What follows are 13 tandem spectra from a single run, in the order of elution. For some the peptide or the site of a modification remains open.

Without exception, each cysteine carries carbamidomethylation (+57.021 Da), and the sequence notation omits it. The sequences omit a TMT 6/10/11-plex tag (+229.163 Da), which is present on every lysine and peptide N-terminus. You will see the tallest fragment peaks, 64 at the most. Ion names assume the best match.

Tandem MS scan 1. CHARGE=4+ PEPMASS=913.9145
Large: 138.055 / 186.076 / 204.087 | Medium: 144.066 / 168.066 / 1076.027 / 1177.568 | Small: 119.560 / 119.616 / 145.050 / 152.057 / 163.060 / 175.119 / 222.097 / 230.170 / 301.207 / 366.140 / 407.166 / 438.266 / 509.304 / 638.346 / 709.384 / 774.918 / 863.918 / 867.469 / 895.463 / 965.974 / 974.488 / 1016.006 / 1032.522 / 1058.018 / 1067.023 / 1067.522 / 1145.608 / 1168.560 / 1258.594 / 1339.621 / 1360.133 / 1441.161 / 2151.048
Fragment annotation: 204.087 HexNAc oxonium | 138.055 HexNAc fragment oxonium | 186.076 HexNAc-H2O oxonium | 168.066 HexNAc-2H2O oxonium | 1076.027 Y1^2 | 144.066 HexNAc fragment oxonium | 1177.568 Y2^2 | 709.384 b5 | 638.346 b4 | 974.488 Y0^2 | 1258.594 Y3^2 | 895.463 b6 | 366.140 HexHexNAc oxonium | 438.266 b2 | 301.207 b1 | 509.304 b3 | 1032.522 b7 | 230.170 whole tag | 175.119 y1 | 2151.048 Y1 | 1339.621 Y4^2 | 1145.608 b8 | 867.469 a6
Peptide matches:
1. AHAEAWHLYNSTYR with an N-glycan of about 1705 Da, composition not settled, good

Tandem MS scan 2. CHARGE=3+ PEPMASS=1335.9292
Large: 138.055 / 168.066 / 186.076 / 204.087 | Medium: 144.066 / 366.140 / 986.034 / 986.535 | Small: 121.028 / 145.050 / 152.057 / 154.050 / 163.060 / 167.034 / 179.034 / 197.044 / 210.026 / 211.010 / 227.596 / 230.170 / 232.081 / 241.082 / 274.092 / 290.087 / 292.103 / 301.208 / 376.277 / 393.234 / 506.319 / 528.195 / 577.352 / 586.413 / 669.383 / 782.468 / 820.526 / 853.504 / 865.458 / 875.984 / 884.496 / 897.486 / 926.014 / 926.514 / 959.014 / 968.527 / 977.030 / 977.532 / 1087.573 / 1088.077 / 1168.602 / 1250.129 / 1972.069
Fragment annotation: 138.055 HexNAc fragment oxonium | 204.087 HexNAc oxonium | 168.066 HexNAc-2H2O oxonium | 186.076 HexNAc-H2O oxonium | 366.140 HexHexNAc oxonium | 986.535 Y1^2 isotope | 144.066 HexNAc fragment oxonium | 986.034 Y1^2 | 274.092 NeuAc-H2O oxonium | 884.496 Y0^2 | 230.170 whole tag | 528.195 Hex2HexNAc oxonium | 1168.602 Y3^2 | 1087.573 Y2^2 | 292.103 NeuAc oxonium | 577.352 y3 | 376.277 y1 | 393.234 b1 | 782.468 b4 | 669.383 b3 | 506.319 b2 | 853.504 b5
Peptide matches:
1. YLYLASN[Glycan:HexNAc4Hex7NeuAc1]HSNK, good
Modifications: an N-glycan of composition HexNAc4Hex7NeuAc1 on N7; Theoretical neutral mass: 4004.7548 Da; Source protein: Amine oxidase [copper-containing] 3 (Aoc3, O70423)

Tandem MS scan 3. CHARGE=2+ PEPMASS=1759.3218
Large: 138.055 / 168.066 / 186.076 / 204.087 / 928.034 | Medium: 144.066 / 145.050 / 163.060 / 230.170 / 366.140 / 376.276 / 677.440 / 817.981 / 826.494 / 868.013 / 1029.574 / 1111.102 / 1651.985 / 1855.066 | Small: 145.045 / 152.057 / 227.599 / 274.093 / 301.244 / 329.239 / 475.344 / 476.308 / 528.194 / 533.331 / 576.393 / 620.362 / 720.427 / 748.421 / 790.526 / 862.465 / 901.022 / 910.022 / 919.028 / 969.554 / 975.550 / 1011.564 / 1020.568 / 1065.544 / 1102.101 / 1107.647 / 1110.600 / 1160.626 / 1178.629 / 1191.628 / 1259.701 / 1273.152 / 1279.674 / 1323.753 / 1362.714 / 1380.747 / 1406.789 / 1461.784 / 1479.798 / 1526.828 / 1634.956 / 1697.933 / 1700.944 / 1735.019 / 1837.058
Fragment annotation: 138.055 HexNAc fragment oxonium | 204.087 HexNAc oxonium | 928.034 Y1^2 | 186.076 HexNAc-H2O oxonium | 168.066 HexNAc-2H2O oxonium | 1029.574 Y2^2 | 376.276 y1 | 1855.066 Y1 | 826.494 Y0^2 | 1111.102 Y3^2 isotope | 366.140 HexHexNAc oxonium | 1651.985 Y0 | 144.066 HexNAc fragment oxonium | 677.440 y4 | 230.170 whole tag | 329.239 b1 | 576.393 y3 | 1110.600 Y3^2 | 475.344 y2 | 476.308 b2 | 301.244 a1 | 533.331 b3 | 790.526 y5 | 1191.628 Y4^2 | 975.550 b7 | 748.421 b5 | 620.362 b4 | 528.194 Hex2HexNAc oxonium | 862.465 b6 | 1160.626 b9-NH3 | 720.427 a5 | 1323.753 y10
Peptide matches:
1. VFGSQNLTTVK carrying about 1865 Da of N-glycan of unsettled composition, taking the precursor as the M+1 isotope peak, good

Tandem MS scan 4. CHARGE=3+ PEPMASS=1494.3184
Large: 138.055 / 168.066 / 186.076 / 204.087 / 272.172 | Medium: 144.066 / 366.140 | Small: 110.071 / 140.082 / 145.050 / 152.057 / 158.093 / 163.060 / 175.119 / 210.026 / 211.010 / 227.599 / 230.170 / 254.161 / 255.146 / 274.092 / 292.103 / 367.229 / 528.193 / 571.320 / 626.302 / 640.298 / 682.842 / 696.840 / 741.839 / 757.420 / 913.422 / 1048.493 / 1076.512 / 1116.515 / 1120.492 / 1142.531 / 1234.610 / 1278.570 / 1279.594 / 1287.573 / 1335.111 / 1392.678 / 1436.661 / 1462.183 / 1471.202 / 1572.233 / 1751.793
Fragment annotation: -
Peptide matches: unassigned

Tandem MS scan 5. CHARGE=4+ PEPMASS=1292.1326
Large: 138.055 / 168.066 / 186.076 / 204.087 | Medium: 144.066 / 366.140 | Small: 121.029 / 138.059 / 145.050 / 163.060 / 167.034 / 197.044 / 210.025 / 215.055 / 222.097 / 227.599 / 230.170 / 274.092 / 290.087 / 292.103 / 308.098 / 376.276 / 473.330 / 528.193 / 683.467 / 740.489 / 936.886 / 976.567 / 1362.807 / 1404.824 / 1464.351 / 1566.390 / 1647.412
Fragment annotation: 138.055 HexNAc fragment oxonium | 204.087 HexNAc oxonium | 168.066 HexNAc-2H2O oxonium | 186.076 HexNAc-H2O oxonium | 366.140 HexHexNAc oxonium | 144.066 HexNAc fragment oxonium | 274.092 NeuAc-H2O oxonium | 473.330 y2 | 1464.351 Y1^2 | 740.489 y5 | 292.103 NeuAc oxonium | 230.170 whole tag | 528.193 Hex2HexNAc oxonium | 683.467 y4 | 1362.807 Y0^2 | 376.276 y1 | 976.567 Y1^3
Peptide matches:
1. KLHINYNNLTESVGPLPK carrying about 2441 Da of N-glycan of unsettled composition, good

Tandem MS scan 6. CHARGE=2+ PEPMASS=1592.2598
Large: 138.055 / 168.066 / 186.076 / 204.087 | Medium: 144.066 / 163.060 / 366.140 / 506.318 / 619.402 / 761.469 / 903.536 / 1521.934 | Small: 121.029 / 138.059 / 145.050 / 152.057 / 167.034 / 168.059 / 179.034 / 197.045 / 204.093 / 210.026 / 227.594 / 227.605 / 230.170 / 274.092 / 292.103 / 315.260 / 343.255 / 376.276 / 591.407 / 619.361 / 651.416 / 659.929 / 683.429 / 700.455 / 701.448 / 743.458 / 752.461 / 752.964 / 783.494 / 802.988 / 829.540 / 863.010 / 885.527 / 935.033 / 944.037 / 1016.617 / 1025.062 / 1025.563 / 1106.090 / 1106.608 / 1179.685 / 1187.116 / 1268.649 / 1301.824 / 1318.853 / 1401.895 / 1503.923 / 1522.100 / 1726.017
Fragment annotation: 138.055 HexNAc fragment oxonium | 204.087 HexNAc oxonium | 186.076 HexNAc-H2O oxonium | 168.066 HexNAc-2H2O oxonium | 144.066 HexNAc fragment oxonium | 761.469 Y1^2 | 1521.934 Y1 | 619.402 b3 | 366.140 HexHexNAc oxonium | 506.318 b2 | 230.170 whole tag | 863.010 Y2^2 | 1318.853 Y0 | 343.255 b1 | 700.455 y4 | 944.037 Y3^2 | 659.929 Y0^2 | 376.276 y1 | 591.407 a3 | 683.429 y4-NH3 | 1025.563 Y4^2 isotope | 829.540 b5 | 1025.062 Y4^2 | 315.260 a1 | 1106.090 Y5^2
Peptide matches:
1. IYIPLNK, glycosylated (about 1865 Da of glycan, composition uncertain), good

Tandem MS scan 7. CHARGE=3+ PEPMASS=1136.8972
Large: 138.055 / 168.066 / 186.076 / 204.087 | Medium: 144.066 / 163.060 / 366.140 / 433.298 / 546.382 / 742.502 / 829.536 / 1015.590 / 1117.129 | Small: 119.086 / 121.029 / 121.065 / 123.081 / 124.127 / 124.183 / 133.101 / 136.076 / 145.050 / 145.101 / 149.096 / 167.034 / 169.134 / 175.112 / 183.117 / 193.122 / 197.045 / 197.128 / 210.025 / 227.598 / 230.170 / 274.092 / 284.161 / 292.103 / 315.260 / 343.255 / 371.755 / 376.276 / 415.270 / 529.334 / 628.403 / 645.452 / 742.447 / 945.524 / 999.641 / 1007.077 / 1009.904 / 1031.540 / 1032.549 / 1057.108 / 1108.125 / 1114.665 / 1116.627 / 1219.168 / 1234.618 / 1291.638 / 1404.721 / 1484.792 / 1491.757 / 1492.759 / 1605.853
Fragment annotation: 138.055 HexNAc fragment oxonium | 204.087 HexNAc oxonium | 168.066 HexNAc-2H2O oxonium | 186.076 HexNAc-H2O oxonium | 1117.129 Y1^2 | 433.298 y2 | 144.066 HexNAc fragment oxonium | 742.502 y5 | 366.140 HexHexNAc oxonium | 546.382 y3 | 1015.590 Y0^2 | 829.536 y6 | 230.170 whole tag | 999.641 y8 | 343.255 b1 | 529.334 b2 | 628.403 b3 | 376.276 y1 | 315.260 a1 | 169.134 internal PV-CO | 371.755 y5^2 | 645.452 y4 | 1032.549 b7 isotope | 742.447 b4 | 284.161 internal SPV | 1031.540 b7 | 197.128 internal PV | 1114.665 y9 | 415.270 y6^2 | 1484.792 b12
Peptide matches:
1. IWVNSSDGISPVIGK plus an N-glycan near 1379 Da; its composition is open, good

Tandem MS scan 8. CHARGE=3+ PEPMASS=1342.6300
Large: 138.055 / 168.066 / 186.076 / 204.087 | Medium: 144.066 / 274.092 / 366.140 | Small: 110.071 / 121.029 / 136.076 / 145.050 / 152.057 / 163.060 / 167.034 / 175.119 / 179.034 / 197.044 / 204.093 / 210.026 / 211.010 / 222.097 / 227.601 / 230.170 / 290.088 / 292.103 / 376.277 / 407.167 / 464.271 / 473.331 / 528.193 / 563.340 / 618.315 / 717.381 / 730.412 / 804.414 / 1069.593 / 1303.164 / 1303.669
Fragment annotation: -
Peptide matches: not identified

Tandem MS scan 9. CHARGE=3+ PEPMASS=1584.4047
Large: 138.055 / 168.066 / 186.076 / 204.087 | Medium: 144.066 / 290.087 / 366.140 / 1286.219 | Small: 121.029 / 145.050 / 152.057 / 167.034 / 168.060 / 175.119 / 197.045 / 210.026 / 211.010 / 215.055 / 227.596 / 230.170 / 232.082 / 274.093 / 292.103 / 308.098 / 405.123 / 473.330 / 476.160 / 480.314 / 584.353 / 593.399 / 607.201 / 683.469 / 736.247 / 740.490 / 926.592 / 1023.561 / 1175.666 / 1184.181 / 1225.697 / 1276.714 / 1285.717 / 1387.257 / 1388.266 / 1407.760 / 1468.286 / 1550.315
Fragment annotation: 138.055 HexNAc fragment oxonium | 204.087 HexNAc oxonium | 168.066 HexNAc-2H2O oxonium | 186.076 HexNAc-H2O oxonium | 366.140 HexHexNAc oxonium | 144.066 HexNAc fragment oxonium | 1286.219 Y1^2 isotope | 290.087 NeuGc-H2O oxonium | 274.093 NeuAc-H2O oxonium | 473.330 y2 | 1285.717 Y1^2 | 740.490 y5 | 1184.181 Y0^2 | 292.103 NeuAc oxonium | 230.170 whole tag | 480.314 b2 | 308.098 NeuGc oxonium | 593.399 b3 | 926.592 y7 | 683.469 y4 | 1468.286 Y3^2 | 1387.257 Y2^2
Peptide matches:
1. LHINYNN[Glycan:HexNAc4Hex6NeuAc1NeuGc1]LTESVGPLPK selected as M+1, good
Modifications: an N-glycan of composition HexNAc4Hex6NeuAc1NeuGc1 on N7; Theoretical neutral mass: 4749.1566 Da; Source protein: Lumican (Lum, P51885)

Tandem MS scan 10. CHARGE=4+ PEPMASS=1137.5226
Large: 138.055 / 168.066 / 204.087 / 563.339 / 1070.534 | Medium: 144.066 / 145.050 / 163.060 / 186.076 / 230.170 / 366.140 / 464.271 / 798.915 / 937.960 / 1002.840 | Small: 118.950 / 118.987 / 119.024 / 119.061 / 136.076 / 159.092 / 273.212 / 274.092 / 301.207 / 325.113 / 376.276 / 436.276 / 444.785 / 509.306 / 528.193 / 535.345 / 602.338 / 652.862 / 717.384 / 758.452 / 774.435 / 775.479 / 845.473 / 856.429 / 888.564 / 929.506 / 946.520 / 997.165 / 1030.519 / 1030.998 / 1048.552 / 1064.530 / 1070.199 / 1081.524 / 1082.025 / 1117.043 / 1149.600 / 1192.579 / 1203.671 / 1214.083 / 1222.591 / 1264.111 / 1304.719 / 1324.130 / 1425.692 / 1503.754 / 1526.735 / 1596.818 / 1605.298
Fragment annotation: 204.087 HexNAc oxonium | 138.055 HexNAc fragment oxonium | 1070.534 Y1^3 | 563.339 b3 | 168.066 HexNAc-2H2O oxonium | 186.076 HexNAc-H2O oxonium | 464.271 b2 | 798.915 y11^2 | 366.140 HexHexNAc oxonium | 1002.840 Y0^3 | 937.960 y13^2 | 144.066 HexNAc fragment oxonium | 230.170 whole tag | 159.092 imm W | 856.429 y12^2 | 301.207 b1 | 652.862 y9^2 | 535.345 a3 | 1030.998 y14^2 | 1222.591 y18^2 | 136.076 imm Y | 1082.025 y15^2 isotope | 376.276 y1 | 1304.719 y9 | 444.785 y5^2 | 845.473 b6 | 509.306 y6^2 | 717.384 y10^2 | 1596.818 y11 | 1081.524 y15^2 | 436.276 a2 | 946.520 b7 | 1503.754 Y0^2 | 1203.671 y8 | 1605.298 Y1^2 | 775.479 y4 | 273.212 a1 | 602.338 y8^2 | 758.452 y4-NH3 | 774.435 b5 | 888.564 y5 | 1117.043 y16^2 | 528.193 Hex2HexNAc oxonium | 1214.083 y18-NH3^2
Peptide matches:
1. AYVPNATWYDYETGEELGWRK plus an N-glycan near 1541 Da; its composition is open, good

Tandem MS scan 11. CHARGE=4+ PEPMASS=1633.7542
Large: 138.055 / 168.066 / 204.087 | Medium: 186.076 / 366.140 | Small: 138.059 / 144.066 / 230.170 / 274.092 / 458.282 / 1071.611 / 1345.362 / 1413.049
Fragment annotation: -
Peptide matches: no peptide assigned

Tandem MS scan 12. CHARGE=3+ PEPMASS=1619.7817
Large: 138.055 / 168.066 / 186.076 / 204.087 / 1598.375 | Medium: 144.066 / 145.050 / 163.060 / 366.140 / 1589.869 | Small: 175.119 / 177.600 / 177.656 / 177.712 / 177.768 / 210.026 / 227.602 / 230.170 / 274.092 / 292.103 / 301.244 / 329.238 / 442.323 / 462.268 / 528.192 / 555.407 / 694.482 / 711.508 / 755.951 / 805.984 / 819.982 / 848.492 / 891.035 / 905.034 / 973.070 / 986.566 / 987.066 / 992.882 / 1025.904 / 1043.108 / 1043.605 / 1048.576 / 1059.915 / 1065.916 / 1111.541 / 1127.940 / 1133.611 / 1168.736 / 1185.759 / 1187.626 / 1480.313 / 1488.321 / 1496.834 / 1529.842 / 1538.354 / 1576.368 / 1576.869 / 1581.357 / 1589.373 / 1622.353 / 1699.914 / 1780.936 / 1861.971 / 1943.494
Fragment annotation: 138.055 HexNAc fragment oxonium | 204.087 HexNAc oxonium | 1598.375 Y1^2 | 168.066 HexNAc-2H2O oxonium | 186.076 HexNAc-H2O oxonium | 144.066 HexNAc fragment oxonium | 366.140 HexHexNAc oxonium | 987.066 b15^2 isotope | 1133.611 Y2^3 | 905.034 b14^2 | 175.119 y1 | 1496.834 Y0^2 | 848.492 b13^2 | 986.566 b15^2 | 1065.916 Y1^3 | 1780.936 Y3^2 | 230.170 whole tag | 1699.914 Y2^2 | 819.982 b12^2 | 1185.759 b8 | 711.508 b4 | 1043.605 b16^2 isotope | 329.238 b1 | 694.482 b4-NH3 | 1043.108 b16^2 | 1861.971 Y4^2 | 528.192 Hex2HexNAc oxonium | 755.951 b11^2 | 1168.736 b8-NH3 | 462.268 y4 | 301.244 a1 | 442.323 b2 | 1187.626 Y3^3 | 555.407 b3
Peptide matches:
1. VILRPYLTPNNQGLYIFQGNSTVR carrying about 1865 Da of N-glycan of unsettled composition, good

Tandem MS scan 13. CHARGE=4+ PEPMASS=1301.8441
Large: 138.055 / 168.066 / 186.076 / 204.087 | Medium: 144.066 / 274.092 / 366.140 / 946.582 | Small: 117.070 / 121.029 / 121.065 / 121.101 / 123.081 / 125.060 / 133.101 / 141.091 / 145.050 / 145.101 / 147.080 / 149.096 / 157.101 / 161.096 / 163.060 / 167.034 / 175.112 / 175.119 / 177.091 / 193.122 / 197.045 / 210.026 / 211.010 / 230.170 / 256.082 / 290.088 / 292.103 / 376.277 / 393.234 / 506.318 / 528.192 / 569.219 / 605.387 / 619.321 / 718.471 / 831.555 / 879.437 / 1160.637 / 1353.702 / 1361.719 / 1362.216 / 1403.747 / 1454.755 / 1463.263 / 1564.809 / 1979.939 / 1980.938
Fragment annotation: 204.087 HexNAc oxonium | 138.055 HexNAc fragment oxonium | 186.076 HexNAc-H2O oxonium | 168.066 HexNAc-2H2O oxonium | 366.140 HexHexNAc oxonium | 144.066 HexNAc fragment oxonium | 274.092 NeuAc-H2O oxonium | 946.582 b6 | 292.103 NeuAc oxonium | 605.387 b3 | 879.437 y7 | 718.471 b4 | 1463.263 Y1^2 | 619.321 y5 | 831.555 b5 | 506.318 b2 | 393.234 b1 | 230.170 whole tag | 1362.216 Y0^2 isotope | 1564.809 Y2^2 | 528.192 Hex2HexNAc oxonium | 175.119 y1 | 1361.719 Y0^2
Peptide matches:
1. YIVILDPAISGNETQPYPAFER carrying about 2482 Da of N-glycan of unsettled composition, good

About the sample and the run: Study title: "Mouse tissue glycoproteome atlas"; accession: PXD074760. The sample was taken from Mus musculus. This study builds a tissue-resolved N-glycoproteome and proteome atlas of adult male and female C57BL/6N mice across 19 tissues to find sex-linked glycosylation differences. For each tissue, digests from five male and five female mice plus a pooled reference were TMT11plex-labelled, then analysed as HILIC-enriched glycopeptide and unenriched peptide fractions. Sample details: strain: C57BL/6N; material: small intestine; extract: glycopeptide enriched (ZIC-HILIC); sex: 5 male and 5 female mice plus pooled reference in one TMT set. The protease here was trypsin. These are HCD spectra acquired on Orbitrap Exploris 240.